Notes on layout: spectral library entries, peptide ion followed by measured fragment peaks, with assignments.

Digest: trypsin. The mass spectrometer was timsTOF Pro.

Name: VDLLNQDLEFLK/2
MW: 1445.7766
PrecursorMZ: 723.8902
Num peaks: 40
328.178 12
328.188 10 b3
341.212 10
343.198 11
369.098 13
378.237 16
397.198 10
407.255 27 y3
425.206 13
443.221 14
469.716 17
530.786 10
546.278 15
572.321 13
572.336 12
602.318 12
604.618 20
649.385 14 y5
673.322 22
684.386 13
764.413 24 y6
781.362 10 b7-NH3
836.330 16
863.450 14
876.445 10
877.432 12
892.474 21 y7
895.460 10
955.446 10
989.455 14
989.488 12 y8-NH3
1006.507 100 y8
1017.486 12
1040.474 12
1119.575 13
1119.604 35 y9
1121.586 12
1131.570 10
1222.560 11
1232.674 10 y10
Reliability: confident

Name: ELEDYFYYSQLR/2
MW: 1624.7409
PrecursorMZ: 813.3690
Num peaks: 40
243.129 9 b2
356.214 16
372.172 16 b3
416.259 6 y3
445.166 11
469.186 19 b4-H2O
485.255 21
487.202 24 b4
503.287 23 y4
558.254 7
570.252 7
604.253 11
622.265 9 a5
623.271 13
632.253 10 b5-H2O
643.339 24
650.258 10 b5
666.349 58 y5
671.326 17
683.282 33
683.301 7 y10-H2O++
693.364 9
701.787 10
790.403 7
811.341 42
818.412 7
829.411 100 y6
946.462 7
958.407 45
960.402 11 b7
976.479 47 y7
979.493 9
1140.558 8
1144.487 30
1255.566 11
1273.528 12
1383.606 9 y10
1384.628 8
1402.575 9
1403.568 13
Reliability: probable
Not ruled out: ELEDYFYYSQIR, unlikely